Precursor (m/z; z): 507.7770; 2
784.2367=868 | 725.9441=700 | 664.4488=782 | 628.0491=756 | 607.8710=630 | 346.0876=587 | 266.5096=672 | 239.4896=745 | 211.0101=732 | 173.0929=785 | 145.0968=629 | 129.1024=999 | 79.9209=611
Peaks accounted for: -
Peptide call: no confident match

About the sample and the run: The sample derives from Mus musculus. Sample conditions: material: heart mitochondria; extract: digitonin, BN-PAGE gel slices. Digestion: trypsin. For these measurements the instrument was Q Exactive. These are deconvoluted peaks, so an ion of higher charge, the precursor included, can appear at its 1+ m/z.